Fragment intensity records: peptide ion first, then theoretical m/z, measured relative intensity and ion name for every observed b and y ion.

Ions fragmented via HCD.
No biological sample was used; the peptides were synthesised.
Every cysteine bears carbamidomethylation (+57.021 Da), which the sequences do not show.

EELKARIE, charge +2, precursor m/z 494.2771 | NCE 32
(148.060, 5%) [y(1)],
(259.092, 34%) [b(2)],
(261.145, 3%) [y(2)],
(308.692, 17%) [y(5)^2+],
(364.208, 8%) [b(6)^2+],
(365.235, 35%) [y(6)^2+],
(417.246, 15%) [y(3)],
(420.751, 30%) [b(7)^2+],
(429.756, 10%) [y(7)^2+],
(488.283, 100%) [y(4)],
(571.309, 2%) [b(5)],
(616.378, 83%) [y(5)],
(727.410, 2%) [b(6)],
(729.462, 56%) [y(6)],
(858.504, 5%) [y(7)]

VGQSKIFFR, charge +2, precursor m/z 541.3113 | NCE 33
(157.097, 9%) [b(2)],
(175.119, 17%) [y(1)],
(285.156, 15%) [b(3)],
(322.187, 10%) [y(2)],
(355.721, 3%) [y(5)^2+],
(372.188, 6%) [b(4)],
(399.237, 8%) [y(6)^2+],
(454.255, 27%) [b(8)^2+],
(463.266, 11%) [y(7)^2+],
(469.256, 41%) [y(3)],
(491.777, 100%) [y(8)^2+],
(500.283, 3%) [b(5)],
(582.340, 58%) [y(4)],
(613.367, 5%) [b(6)],
(710.435, 34%) [y(5)],
(760.435, 2%) [b(7)],
(797.467, 76%) [y(6)],
(907.504, 2%) [b(8)],
(925.525, 11%) [y(7)],
(982.547, 18%) [y(8)]

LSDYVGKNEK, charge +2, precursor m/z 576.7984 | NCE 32
(147.113, 16%) [y(1)],
(201.123, 28%) [b(2)],
(276.155, 5%) [y(2)],
(316.150, 27%) [b(3)],
(390.198, 16%) [y(3)],
(419.227, 20%) [y(7)^2+],
(476.740, 28%) [y(8)^2+],
(479.214, 5%) [b(4)],
(518.293, 5%) [y(4)],
(520.256, 73%) [y(9)^2+],
(575.315, 100%) [y(5)],
(578.282, 4%) [b(5)],
(674.383, 61%) [y(6)],
(837.446, 40%) [y(7)],
(952.473, 52%) [y(8)],
(1006.484, 8%) [b(9)],
(1039.505, 46%) [y(9)]

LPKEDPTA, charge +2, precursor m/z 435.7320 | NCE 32
(191.103, 18%) [y(2)],
(211.144, 10%) [b(2)],
(288.155, 34%) [y(3)],
(292.158, 14%) [b(5)^2+],
(339.239, 4%) [b(3)],
(340.684, 16%) [b(6)^2+],
(379.190, 28%) [y(7)^2+],
(391.208, 11%) [b(7)^2+],
(403.182, 6%) [y(4)],
(468.282, 8%) [b(4)],
(583.309, 47%) [b(5)],
(660.320, 27%) [y(6)],
(680.361, 14%) [b(6)],
(757.373, 100%) [y(7)],
(781.409, 9%) [b(7)]

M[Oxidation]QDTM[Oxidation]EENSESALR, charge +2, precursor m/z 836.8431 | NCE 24
(175.119, 49%) [y(1)],
(276.101, 100%) [b(2)],
(288.203, 30%) [y(2)],
(359.240, 31%) [y(3)],
(391.128, 57%) [b(3)],
(446.272, 70%) [y(4)],
(492.176, 38%) [b(4)],
(575.315, 26%) [y(5)],
(591.259, 5%) [y(10)^2+],
(639.211, 24%) [b(5)],
(641.783, 12%) [y(11)^2+],
(662.347, 53%) [y(6)],
(699.296, 5%) [y(12)^2+],
(763.325, 13%) [y(13)^2+],
(768.254, 27%) [b(6)],
(776.390, 86%) [y(7)],
(897.296, 23%) [b(7)],
(905.432, 72%) [y(8)],
(1011.339, 14%) [b(8)],
(1034.475, 79%) [y(9)],
(1098.371, 6%) [b(9)],
(1181.510, 55%) [y(10)],
(1227.414, 9%) [b(10)],
(1282.558, 59%) [y(11)],
(1314.446, 4%) [b(11)],
(1385.483, 4%) [b(12)],
(1397.585, 97%) [y(12)],
(1498.567, 9%) [b(13)],
(1525.643, 4%) [y(13)]

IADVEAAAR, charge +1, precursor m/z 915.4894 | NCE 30
(175.119, 27%) [y(1)],
(246.156, 5%) [y(2)],
(300.155, 15%) [b(3)],
(317.193, 4%) [y(3)],
(388.230, 32%) [y(4)],
(517.273, 4%) [y(5)],
(528.266, 5%) [b(5)],
(599.304, 8%) [b(6)],
(616.341, 100%) [y(6)],
(670.341, 9%) [b(7)],
(731.368, 6%) [y(7)]

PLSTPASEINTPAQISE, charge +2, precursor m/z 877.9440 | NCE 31
(148.060, 52%) [y(1)],
(211.144, 37%) [b(2)],
(235.092, 100%) [y(2)],
(298.176, 23%) [b(3)],
(348.177, 30%) [y(3)],
(399.224, 44%) [b(4)],
(476.235, 18%) [y(4)],
(547.272, 16%) [y(5)],
(567.314, 10%) [b(6)],
(644.325, 98%) [y(6)],
(654.346, 10%) [b(7)],
(745.373, 11%) [y(7)],
(783.388, 38%) [b(8)],
(896.472, 31%) [b(9)],
(1010.515, 38%) [b(10)],
(1111.563, 61%) [b(11)],
(1279.653, 16%) [b(13)],
(1407.711, 13%) [b(14)]

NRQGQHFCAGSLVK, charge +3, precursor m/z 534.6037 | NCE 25
(147.113, 83%) [y(1)],
(246.181, 17%) [y(2)],
(361.178, 83%) [b(6)^2+],
(434.712, 33%) [b(7)^2+],
(509.761, 33%) [y(9)^2+],
(514.728, 17%) [b(8)^2+],
(550.246, 17%) [b(9)^2+],
(573.790, 33%) [y(10)^2+],
(574.356, 17%) [y(6)],
(584.290, 33%) [b(5)],
(622.273, 100%) [b(11)^2+],
(678.815, 100%) [b(12)^2+],
(721.349, 33%) [b(6)],
(728.349, 50%) [b(13)^2+],
(734.387, 50%) [y(7)],
(881.455, 33%) [y(8)]

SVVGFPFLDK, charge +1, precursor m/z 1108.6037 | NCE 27
(343.198, 5%) [b(4)],
(375.224, 5%) [y(3)],
(490.266, 5%) [b(5)],
(619.345, 100%) [y(5)],
(734.387, 5%) [b(7)],
(766.413, 8%) [y(6)],
(823.435, 30%) [y(7)],
(847.471, 7%) [b(8)],
(922.503, 18%) [y(8)],
(962.498, 8%) [b(9)]

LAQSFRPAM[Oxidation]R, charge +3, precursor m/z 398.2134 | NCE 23
(175.119, 2%) [y(1)],
(185.128, 16%) [b(2)],
(313.187, 2%) [b(3)],
(323.676, 2%) [y(5)^2+],
(397.211, 6%) [y(6)^2+],
(440.727, 27%) [y(7)^2+],
(490.244, 3%) [y(4)],
(504.756, 100%) [y(8)^2+],
(540.274, 89%) [y(9)^2+]